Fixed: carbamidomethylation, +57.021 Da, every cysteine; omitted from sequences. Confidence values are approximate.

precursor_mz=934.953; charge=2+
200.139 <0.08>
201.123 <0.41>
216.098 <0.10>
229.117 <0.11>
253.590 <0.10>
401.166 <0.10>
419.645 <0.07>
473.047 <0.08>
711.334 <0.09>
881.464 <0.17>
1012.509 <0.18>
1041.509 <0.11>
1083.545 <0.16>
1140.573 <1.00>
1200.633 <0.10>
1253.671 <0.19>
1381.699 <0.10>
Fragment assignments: {"881.464": "y7+", "1012.509": "y8+ +M", "1083.545": "y9+ +A", "1140.573": "y10+ +G", "1253.671": "y11+ +I", "1381.699": "y12+ +Q", "229.117": "b2+ +DI", "401.166": "b4+ +GD", "711.334": "b7-H2O+", "201.123": "a2+", "216.098": "internal SQ"}
Proposed sequence: DIGDSQIGAMLMAMFLR [0.99]
Formula: C80H133N21O24S3; Theoretical neutral mass: 1867.8994 Da; Backbone bonds with an ion: 8 of 16; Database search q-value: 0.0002; Species: Nematostella vectensis; Order taken from the database: D1-I2, G3-D4, L11-R17

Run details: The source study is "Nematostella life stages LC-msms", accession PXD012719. Sample from Nematostella vectensis. Digest: trypsin. The measurements used Q Exactive as the mass spectrometer and HCD for fragmentation.